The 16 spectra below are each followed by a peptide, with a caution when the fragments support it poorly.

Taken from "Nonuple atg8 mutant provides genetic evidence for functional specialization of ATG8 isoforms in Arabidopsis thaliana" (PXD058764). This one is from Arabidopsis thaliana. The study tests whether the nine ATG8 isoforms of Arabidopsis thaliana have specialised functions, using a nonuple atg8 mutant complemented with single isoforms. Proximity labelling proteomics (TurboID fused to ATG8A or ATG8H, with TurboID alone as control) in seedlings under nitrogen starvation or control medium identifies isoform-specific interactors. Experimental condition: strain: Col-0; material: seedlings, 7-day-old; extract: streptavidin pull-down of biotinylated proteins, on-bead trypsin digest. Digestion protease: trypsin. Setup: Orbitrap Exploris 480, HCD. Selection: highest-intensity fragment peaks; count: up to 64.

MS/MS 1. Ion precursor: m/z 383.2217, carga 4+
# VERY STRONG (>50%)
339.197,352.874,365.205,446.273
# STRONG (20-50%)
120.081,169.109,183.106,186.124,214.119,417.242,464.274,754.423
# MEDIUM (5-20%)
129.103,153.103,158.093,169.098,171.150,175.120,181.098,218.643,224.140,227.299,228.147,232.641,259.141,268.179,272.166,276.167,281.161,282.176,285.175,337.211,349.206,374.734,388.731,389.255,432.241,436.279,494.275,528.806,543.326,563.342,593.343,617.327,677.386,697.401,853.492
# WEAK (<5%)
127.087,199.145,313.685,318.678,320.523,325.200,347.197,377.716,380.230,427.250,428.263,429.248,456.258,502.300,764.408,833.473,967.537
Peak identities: 365.205 is b3+; 446.273 is y4+; 339.197 is b6++; 754.423 is y8+; 417.242 is b8++; 186.124 is y3-H2O++; 464.274 is b4+; 214.119 is internal VN; 183.106 is b3++; 276.167 is y2+; 232.641 is b4++; 677.386 is b6+; 175.120 is y1+; 543.326 is y5+; 697.401 is y7+; 436.279 is a4+; 389.255 is y3+; 337.211 is a3+; 153.103 is internal T[Dehydrated]P-CO; 563.342 is b5+; 282.176 is b5++; 259.141 is y2-NH3+; 388.731 is b7++; 853.492 is y9+; 494.275 is b10++; 181.098 is internal T[Dehydrated]P; 228.147 is b2+; 171.150 is internal VV-CO; 349.206 is y7++; 272.166 is y5++; 158.093 is y1-NH3+; 833.473 is b8+; 377.716 is y8++; 313.685 is y6++; 347.197 is b3-H2O+; 427.250 is y9++; 429.248 is y4-NH3+; 967.537 is y10+; 428.263 is y4-H2O+; 199.145 is internal VV
First choice: RAHVVNVGAT[Dehydrated]PGLTR, 90%
PTMs: dehydration on T10; Measured neutral mass: 1528.858 Da; Residues whose order the peaks leave open: R1-A2

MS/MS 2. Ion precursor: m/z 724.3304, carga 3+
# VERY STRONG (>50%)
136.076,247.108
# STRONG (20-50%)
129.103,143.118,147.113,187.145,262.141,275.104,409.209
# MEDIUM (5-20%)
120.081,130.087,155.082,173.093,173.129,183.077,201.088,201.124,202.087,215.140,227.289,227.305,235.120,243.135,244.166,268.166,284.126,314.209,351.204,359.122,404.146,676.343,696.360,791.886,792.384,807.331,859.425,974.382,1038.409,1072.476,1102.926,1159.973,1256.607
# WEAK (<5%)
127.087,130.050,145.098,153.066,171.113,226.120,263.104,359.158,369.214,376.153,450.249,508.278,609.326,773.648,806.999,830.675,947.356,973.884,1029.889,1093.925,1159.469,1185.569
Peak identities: 143.118 is a2+; 120.081 is imm F; 676.343 is y6+; 1256.607 is y11+; 1072.476 is y9+; 450.249 is y4+; 1185.569 is y10+; 171.113 is b2+
First choice: GIDENWEAALEH[Oxidation]NPEGFAR, 40%
Measured neutral mass: 2169.969 Da

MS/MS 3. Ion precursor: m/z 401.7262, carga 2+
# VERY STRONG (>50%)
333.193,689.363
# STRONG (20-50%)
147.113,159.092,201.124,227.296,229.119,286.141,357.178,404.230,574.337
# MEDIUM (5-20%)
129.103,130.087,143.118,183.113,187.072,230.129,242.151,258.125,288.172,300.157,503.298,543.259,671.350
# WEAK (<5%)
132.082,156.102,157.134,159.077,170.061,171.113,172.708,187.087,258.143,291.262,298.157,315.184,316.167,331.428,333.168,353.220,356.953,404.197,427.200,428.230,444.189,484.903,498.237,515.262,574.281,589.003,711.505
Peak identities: 689.363 is y6+; 333.193 is y2+; 574.337 is y5+; 404.230 is y3+; 229.119 is b2+; 286.141 is internal DAV; 357.178 is internal DAVA; 159.092 is imm W; 201.124 is a2+; 147.113 is y1+; 503.298 is y4+; 242.151 is internal AVA; 258.125 is internal AW; 129.103 is y1-H2O+; 300.157 is b3+; 187.072 is internal DA; 130.087 is y1-NH3+; 230.129 is internal AW-CO; 143.118 is internal AV-CO; 671.350 is y6-H2O+; 316.167 is y2-NH3+; 171.113 is internal AV; 315.184 is y2-H2O+; 159.077 is internal DA-CO; 428.230 is internal AVAW
First choice: IDAVAWK, 99%
PTMs: none; Taxon: Arabidopsis thaliana; Measured neutral mass: 801.438 Da; Residues whose order the peaks leave open: none

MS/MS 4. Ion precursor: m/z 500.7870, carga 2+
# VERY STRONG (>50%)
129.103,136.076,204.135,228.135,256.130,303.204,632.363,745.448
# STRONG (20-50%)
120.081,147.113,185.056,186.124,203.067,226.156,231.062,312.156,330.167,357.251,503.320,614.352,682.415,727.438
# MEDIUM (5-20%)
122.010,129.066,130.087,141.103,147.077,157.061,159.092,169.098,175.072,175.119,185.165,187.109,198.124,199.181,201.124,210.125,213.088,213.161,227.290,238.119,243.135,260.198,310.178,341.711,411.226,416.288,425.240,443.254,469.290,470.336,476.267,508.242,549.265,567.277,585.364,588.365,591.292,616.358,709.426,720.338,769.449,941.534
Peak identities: 256.130 is b3+; 745.448 is y7+; 129.103 is y1-H2O+; 228.135 is a3+; 204.135 is y2+; 303.204 is y3+; 632.363 is y6+; 503.320 is y5+; 186.124 is y2-H2O+; 147.113 is y1+; 614.352 is y6-H2O+; 727.438 is y7-H2O+; 330.167 is internal LES; 312.156 is internal LES-H2O; 130.087 is y1-NH3+; 185.165 is internal VL-CO; 129.066 is a2+; 243.135 is internal LE; 157.061 is b2+; 416.288 is y4+; 567.277 is b6-H2O+; 201.124 is internal SI; 443.254 is internal LESI; 187.109 is y2-NH3+; 238.119 is b3-H2O+; 213.161 is internal VL
First choice: S[Dehydrated]SVLESIVGK, 45%; SS[Dehydrated]VLESIVGK, 40%
Too few site-determining ions to place the modification firmly.
Measured neutral mass: 999.559 Da

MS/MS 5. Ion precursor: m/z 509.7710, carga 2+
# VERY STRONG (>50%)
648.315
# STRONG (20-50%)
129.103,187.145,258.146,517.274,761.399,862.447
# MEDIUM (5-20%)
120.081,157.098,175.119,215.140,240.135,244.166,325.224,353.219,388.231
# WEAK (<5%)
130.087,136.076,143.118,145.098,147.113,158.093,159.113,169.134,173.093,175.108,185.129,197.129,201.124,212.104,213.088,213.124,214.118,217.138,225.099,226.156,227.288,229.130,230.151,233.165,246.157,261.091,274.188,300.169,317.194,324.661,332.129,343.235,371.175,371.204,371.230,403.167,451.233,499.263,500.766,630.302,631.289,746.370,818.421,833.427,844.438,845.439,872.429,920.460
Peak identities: 648.315 is y6+; 129.103 is a2+; 187.145 is internal TI-CO; 862.447 is y8+; 517.274 is y5+; 761.399 is y7+; 258.146 is b3+; 157.098 is b2+; 388.231 is y4+; 240.135 is b3-H2O+; 215.140 is internal TI; 175.119 is y1+; 353.219 is b4-H2O+; 317.194 is y3+; 246.157 is y2+; 261.091 is internal ME; 499.263 is y5-H2O+; 324.661 is y6++; 332.129 is internal MEA; 229.130 is y2-NH3+; 300.169 is y3-NH3+; 631.289 is y6-NH3+; 500.766 is parent-H2O++; 214.118 is internal AAA; 197.129 is internal TI-H2O; 403.167 is internal MEAA; 158.093 is y1-NH3+; 371.204 is y4-NH3+; 343.235 is a4+; 371.230 is b4+; 630.302 is y6-H2O+; 230.151 is a3+; 201.124 is internal VT
First choice: GVTIMEAAAR, 99%
PTMs: none; Measured neutral mass: 1017.527 Da; Residues whose order the peaks leave open: G1-V2

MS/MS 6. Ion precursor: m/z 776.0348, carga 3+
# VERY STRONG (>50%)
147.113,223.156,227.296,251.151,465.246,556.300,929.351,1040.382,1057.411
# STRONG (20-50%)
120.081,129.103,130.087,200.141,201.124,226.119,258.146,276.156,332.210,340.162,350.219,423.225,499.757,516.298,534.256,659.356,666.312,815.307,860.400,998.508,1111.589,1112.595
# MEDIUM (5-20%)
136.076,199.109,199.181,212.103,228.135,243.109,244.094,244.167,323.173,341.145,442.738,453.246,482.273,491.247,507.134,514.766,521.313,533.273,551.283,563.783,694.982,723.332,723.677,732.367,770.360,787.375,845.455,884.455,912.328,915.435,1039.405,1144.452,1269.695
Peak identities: 929.351 is y7+; 251.151 is b2+; 1057.411 is y8+; 1040.382 is y8-NH3+; 147.113 is y1+; 223.156 is a2+; 465.246 is b4+; 815.307 is y6+; 340.162 is internal PQN; 129.103 is y1-H2O+; 130.087 is y1-NH3+; 423.225 is y3+; 226.119 is internal PQ; 258.146 is y2-H2O+; 120.081 is imm F; 350.219 is b3+; 666.312 is y5+; 332.210 is b3-H2O+; 534.256 is y4-NH3+; 200.141 is internal NL-CO; 276.156 is y2+; 453.246 is internal PQNL; 551.283 is y4+; 228.135 is internal NL; 770.360 is parent-NH3+++; 1269.695 is b11+; 533.273 is y4-H2O+; 244.094 is internal DQ; 1039.405 is y8-H2O+; 243.109 is internal QN; 507.134 is internal QNC[Methylthio]D; 912.328 is y7-NH3+; 915.435 is b8+; 514.766 is b9++
First choice: HLVDE[Dehydrated]PQNLIKQNC[Methylthio]DQFEK, 80%
Measured neutral mass: 2325.083 Da

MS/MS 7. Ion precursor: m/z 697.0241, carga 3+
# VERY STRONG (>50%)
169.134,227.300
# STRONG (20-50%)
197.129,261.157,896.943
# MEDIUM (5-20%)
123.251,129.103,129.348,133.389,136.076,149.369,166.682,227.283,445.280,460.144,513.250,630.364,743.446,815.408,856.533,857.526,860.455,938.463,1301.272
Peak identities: 169.134 is a2+; 197.129 is b2+; 261.157 is y3+; 896.943 is y17++; 815.408 is y16++; 856.533 is y9+; 630.364 is y7+; 445.280 is y5+; 136.076 is imm Y; 129.103 is y1-H2O+; 743.446 is y8+
First choice: VPVYGIC[Methylthio]MGHQ[Deamidated]LLGQALGGK picked at isotope +1, 85%; VPVYGIC[Methylthio]MGHQLLGQALGGK picked at isotope +2, 5%
Either deamidation, or the instrument picked a heavier isotope.
PTMs: methylthio (MMTS) blocking on C7 and deamidation on Q11; Measured neutral mass: 2088.050 Da (M+1 peak); Residues whose order the peaks leave open: V1-P2, G5-Q11, G14-Q15, A16-L17, G18-K20

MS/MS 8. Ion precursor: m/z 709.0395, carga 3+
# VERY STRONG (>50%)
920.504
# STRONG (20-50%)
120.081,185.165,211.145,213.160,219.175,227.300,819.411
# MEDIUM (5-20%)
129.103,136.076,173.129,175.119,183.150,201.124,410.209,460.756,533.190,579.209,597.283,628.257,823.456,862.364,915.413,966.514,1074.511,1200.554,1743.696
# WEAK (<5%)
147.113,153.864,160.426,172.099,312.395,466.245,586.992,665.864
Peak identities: 920.504 is y7+; 120.081 is imm F; 213.160 is b2+; 185.165 is a2+; 211.145 is internal IP; 183.150 is internal IP-CO; 460.756 is y7++; 597.283 is y4+; 823.456 is y6+; 173.129 is internal LS-CO; 175.119 is y1+; 1074.511 is b11-H2O+; 136.076 is imm Y; 201.124 is internal LS; 466.245 is y3+
First choice: IVFSGN[Deamidated]GDTLSIPLIMYQR, 90%
PTMs: deamidation on N6; Measured neutral mass: 2124.097 Da; Residues whose order the peaks leave open: I1-V2, F3-I12, Y17-Q18

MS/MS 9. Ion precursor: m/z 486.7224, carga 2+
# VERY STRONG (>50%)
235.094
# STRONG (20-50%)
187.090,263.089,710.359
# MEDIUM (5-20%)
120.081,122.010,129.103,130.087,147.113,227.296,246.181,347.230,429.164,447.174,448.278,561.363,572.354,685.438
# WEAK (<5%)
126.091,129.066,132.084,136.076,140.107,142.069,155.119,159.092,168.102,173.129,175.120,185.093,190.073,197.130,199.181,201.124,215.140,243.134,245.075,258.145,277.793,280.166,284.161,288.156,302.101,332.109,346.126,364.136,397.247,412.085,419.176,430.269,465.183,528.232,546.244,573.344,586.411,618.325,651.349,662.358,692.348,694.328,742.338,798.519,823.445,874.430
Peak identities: 235.094 is a2+; 710.359 is y6+; 263.089 is b2+; 448.278 is y4+; 147.113 is y1+; 129.103 is y1-H2O+; 561.363 is y5+; 122.010 is a1+; 246.181 is y2+; 347.230 is y3+; 130.087 is y1-NH3+; 173.129 is internal TV-CO; 823.445 is y7+; 201.124 is internal TV; 364.136 is internal C[Methylthio]LT; 346.126 is internal C[Methylthio]LT-H2O; 430.269 is y4-H2O+; 692.348 is y6-H2O+; 215.140 is internal LT; 197.130 is internal LT-H2O; 465.183 is internal C[Methylthio]LTT; 412.085 is b3+; 245.075 is b2-H2O+
First choice: C[Methylthio]LC[Methylthio]LTTVK, 99%
PTMs: methylthio (MMTS) blocking on C1 and methylthio (MMTS) blocking on C3; Measured neutral mass: 971.430 Da; Residues whose order the peaks leave open: none

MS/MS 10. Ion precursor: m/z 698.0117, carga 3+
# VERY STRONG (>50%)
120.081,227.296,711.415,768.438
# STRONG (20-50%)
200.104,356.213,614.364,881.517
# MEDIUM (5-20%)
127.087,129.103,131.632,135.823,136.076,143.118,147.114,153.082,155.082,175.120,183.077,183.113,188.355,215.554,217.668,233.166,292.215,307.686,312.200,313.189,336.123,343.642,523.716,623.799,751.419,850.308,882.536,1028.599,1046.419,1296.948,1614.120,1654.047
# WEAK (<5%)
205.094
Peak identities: 768.438 is y8+; 120.081 is imm F; 711.415 is y7+; 614.364 is y6+; 356.213 is y7++; 881.517 is y9+; 200.104 is b2+; 175.120 is y1+; 155.082 is internal GP; 1028.599 is y10+; 313.189 is b3+; 751.419 is y8-NH3+; 307.686 is y6++; 127.087 is internal GP-CO; 183.077 is b2-NH3+; 850.308 is b8+
First choice: AQLC[Methylthio]EDSGLTFIGPPASAIR, 90%
PTMs: methylthio (MMTS) blocking on C4; Measured neutral mass: 2091.013 Da; Residues whose order the peaks leave open: A1-Q2, C4-G8, L9-T10, P15-I19

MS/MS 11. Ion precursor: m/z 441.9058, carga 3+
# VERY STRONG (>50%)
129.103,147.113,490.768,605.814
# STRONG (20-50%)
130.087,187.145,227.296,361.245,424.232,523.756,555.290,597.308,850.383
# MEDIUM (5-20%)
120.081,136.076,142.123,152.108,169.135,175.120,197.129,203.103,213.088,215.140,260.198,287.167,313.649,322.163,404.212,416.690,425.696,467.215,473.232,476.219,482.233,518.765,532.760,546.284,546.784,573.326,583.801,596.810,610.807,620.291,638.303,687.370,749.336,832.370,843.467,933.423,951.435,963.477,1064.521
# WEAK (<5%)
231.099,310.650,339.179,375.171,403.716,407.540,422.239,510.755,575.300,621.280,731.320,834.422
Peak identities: 605.814 is y10++; 147.113 is y1+; 129.103 is y1-H2O+; 490.768 is y8++; 130.087 is y1-NH3+; 555.290 is y9++; 187.145 is a2+; 361.245 is y3+; 523.756 is b9-H2O++; 482.233 is b8++; 197.129 is b2-H2O+; 215.140 is b2+; 1064.521 is b9+; 532.760 is b9++; 596.810 is y10-H2O++; 260.198 is y2+; 404.212 is y10+++; 546.784 is y9-H2O++ M+1; 546.284 is y9-H2O++; 573.326 is y5+; 473.232 is b8-H2O++; 843.467 is y7+; 213.088 is internal PD; 287.167 is y5++; 687.370 is y6+; 203.103 is internal TE-CO; 422.239 is y7++; 231.099 is internal TE
First choice: LTEHRNPDTLK, 99%
PTMs: none; Measured neutral mass: 1322.696 Da; Residues whose order the peaks leave open: P7-D8

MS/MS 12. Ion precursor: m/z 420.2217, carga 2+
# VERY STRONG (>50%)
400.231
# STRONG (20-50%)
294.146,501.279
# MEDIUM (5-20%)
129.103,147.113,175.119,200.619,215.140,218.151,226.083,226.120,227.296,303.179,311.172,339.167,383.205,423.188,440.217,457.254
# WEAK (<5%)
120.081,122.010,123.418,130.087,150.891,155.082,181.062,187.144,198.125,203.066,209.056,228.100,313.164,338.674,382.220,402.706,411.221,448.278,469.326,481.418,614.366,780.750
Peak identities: 400.231 is y3+; 501.279 is y4+; 175.119 is y1+; 423.188 is b4-NH3+; 311.172 is a3+; 226.083 is b2+; 440.217 is b4+; 339.167 is b3+; 215.140 is internal IT; 303.179 is y2+; 383.205 is y3-NH3+; 226.120 is internal PQ; 187.144 is internal IT-CO; 614.366 is y5+; 382.220 is y3-H2O+; 411.221 is parent-H2O++; 198.125 is internal PQ-CO; 209.056 is b2-NH3+
First choice: [Glu->pyro-Glu]-ENITPQR, 75%
Measured neutral mass: 838.429 Da

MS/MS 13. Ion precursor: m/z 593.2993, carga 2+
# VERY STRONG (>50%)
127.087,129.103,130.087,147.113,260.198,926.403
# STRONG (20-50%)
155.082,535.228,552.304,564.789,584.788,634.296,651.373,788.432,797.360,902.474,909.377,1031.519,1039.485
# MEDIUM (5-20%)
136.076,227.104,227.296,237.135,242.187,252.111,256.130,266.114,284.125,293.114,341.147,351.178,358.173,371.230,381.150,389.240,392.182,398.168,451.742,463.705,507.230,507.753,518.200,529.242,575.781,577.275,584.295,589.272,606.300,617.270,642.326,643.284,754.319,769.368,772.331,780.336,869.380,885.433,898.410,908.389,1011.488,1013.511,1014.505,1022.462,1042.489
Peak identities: 147.113 is y1+; 260.198 is y2+; 129.103 is y1-H2O+; 127.087 is a2+; 926.403 is b8+; 130.087 is y1-NH3+; 155.082 is b2+; 552.304 is y4+; 634.296 is b6+; 584.788 is parent-NH3++; 651.373 is y5+; 564.789 is y9++; 902.474 is y7+; 788.432 is y6+; 1031.519 is y8+; 535.228 is b5+; 1039.485 is b9+; 797.360 is b7+; 909.377 is b8-NH3+; 284.125 is b3+; 606.300 is a6+; 371.230 is y3-H2O+; 617.270 is b6-NH3+; 136.076 is imm Y; 389.240 is y3+; 898.410 is a8+; 242.187 is y2-H2O+; 584.295 is parent-H2O++; 518.200 is b5-NH3+; 1022.462 is b9-NH3+; 266.114 is b3-H2O+; 351.178 is internal NHV; 398.168 is b4+; 293.114 is internal YE; 507.230 is a5+; 451.742 is y7++; 1011.488 is a9+; 463.705 is b8++; 908.389 is b8-H2O+; 256.130 is a3+; 780.336 is b7-NH3+; 529.242 is internal HVYE; 237.135 is internal HV; 341.147 is internal PEN; 392.182 is internal VYE; 252.111 is internal NH; 227.104 is internal PE; 1013.511 is y8-H2O+; 769.368 is a7+; 577.275 is internal PENHV; 507.753 is y8-NH3++; 381.150 is internal ENH
First choice: GPENHVYELK, 99%
PTMs: none; Measured neutral mass: 1184.584 Da; Residues whose order the peaks leave open: none

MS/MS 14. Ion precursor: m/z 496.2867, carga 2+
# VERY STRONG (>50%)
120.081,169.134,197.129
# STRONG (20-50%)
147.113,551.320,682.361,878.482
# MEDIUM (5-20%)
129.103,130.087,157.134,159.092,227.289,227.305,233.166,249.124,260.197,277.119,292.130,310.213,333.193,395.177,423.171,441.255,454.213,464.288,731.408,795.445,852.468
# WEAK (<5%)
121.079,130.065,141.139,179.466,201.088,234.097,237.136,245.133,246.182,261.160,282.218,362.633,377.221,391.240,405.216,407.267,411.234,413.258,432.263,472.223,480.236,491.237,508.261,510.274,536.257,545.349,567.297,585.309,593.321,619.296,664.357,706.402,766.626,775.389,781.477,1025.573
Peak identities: 120.081 is imm F; 197.129 is b2+; 169.134 is a2+; 682.361 is y6+; 147.113 is y1+; 551.320 is y5+; 129.103 is y1-H2O+; 795.445 is y7+; 130.087 is y1-NH3+; 310.213 is b3+; 233.166 is internal FI-CO; 260.197 is y2+; 292.130 is internal SGF; 852.468 is y8+; 423.171 is internal MSGF; 464.288 is y4+; 441.255 is b4+; 567.297 is b6-H2O+; 664.357 is y6-H2O+; 405.216 is internal SGFI; 510.274 is b5-H2O+; 407.267 is y3+; 282.218 is a3+; 585.309 is b6+; 245.133 is internal LM; 413.258 is a4+; 261.160 is internal FI
First choice: [Delta:H(2)C(2)]-LGLMSGFIK, 85%
PTMs: an acetaldehyde adduct on the N-terminus; Measured neutral mass: 990.559 Da; Residues whose order the peaks leave open: none

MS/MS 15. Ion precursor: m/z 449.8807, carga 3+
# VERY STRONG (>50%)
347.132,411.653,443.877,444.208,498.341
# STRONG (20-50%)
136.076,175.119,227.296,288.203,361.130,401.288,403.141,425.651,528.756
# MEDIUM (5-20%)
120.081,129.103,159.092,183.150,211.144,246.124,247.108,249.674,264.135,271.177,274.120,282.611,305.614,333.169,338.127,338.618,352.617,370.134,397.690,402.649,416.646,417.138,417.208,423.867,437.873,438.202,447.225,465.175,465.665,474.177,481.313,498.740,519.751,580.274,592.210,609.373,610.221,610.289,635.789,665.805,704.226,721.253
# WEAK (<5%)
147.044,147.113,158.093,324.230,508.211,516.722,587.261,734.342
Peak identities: 444.208 is parent-NH3+++; 498.341 is y4+; 443.877 is parent-H2O+++; 136.076 is imm Y; 175.119 is y1+; 401.288 is y3+; 288.203 is y2+; 528.756 is y8++; 249.674 is y4++; 610.289 is y9++; 519.751 is y8-H2O++; 721.253 is b5+; 447.225 is y7++; 397.690 is y6++; 481.313 is y4-NH3+; 609.373 is y5-H2O+; 271.177 is y2-NH3+; 183.150 is internal PL-CO; 211.144 is internal PL; 704.226 is b5-NH3+; 264.135 is a2+; 274.120 is b2-H2O+; 324.230 is internal PLL; 158.093 is y1-NH3+
First choice: QYYVEEPLLR with a calcium ion in place of two protons (+37.947 Da) (unlocalised), 90%
Measured neutral mass: 1346.620 Da

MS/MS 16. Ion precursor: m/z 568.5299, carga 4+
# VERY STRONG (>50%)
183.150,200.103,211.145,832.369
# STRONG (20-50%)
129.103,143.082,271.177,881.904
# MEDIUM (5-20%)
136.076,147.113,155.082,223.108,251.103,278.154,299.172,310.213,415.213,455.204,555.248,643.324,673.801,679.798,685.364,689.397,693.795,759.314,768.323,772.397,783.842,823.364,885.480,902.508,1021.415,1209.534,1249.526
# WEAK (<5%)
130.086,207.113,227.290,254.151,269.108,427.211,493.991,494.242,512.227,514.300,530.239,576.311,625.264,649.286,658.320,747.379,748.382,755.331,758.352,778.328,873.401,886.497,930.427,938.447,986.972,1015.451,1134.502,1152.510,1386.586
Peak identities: 832.369 is y14++; 211.145 is internal PL; 183.150 is internal PL-CO; 200.103 is b3+; 129.103 is y1-H2O+; 271.177 is a4+; 143.082 is b2+; 881.904 is y15++; 310.213 is internal VPL; 823.364 is y14-H2O++; 415.213 is y3+; 299.172 is b4+; 555.248 is y14+++; 1209.534 is y10+; 673.801 is y11++; 783.842 is y13++; 136.076 is imm Y; 147.113 is y1+; 278.154 is y2+; 643.324 is y5+; 155.082 is internal PG; 455.204 is internal PGYH; 1015.451 is y8+; 1152.510 is y9+; 649.286 is internal PGYHGH; 938.447 is y16++; 512.227 is y4-H2O+; 758.352 is y6+; 530.239 is y4+; 755.331 is y12++; 658.320 is y17+++; 1134.502 is y9-H2O+; 269.108 is internal HM; 130.086 is y1-NH3+; 254.151 is internal GVP; 986.972 is y17++; 748.382 is b15-H2O++
First choice: AAGVPLVPGYHGHEQDIDHMK, 99%
PTMs: none; Measured neutral mass: 2270.090 Da; Residues whose order the peaks leave open: E14-Q15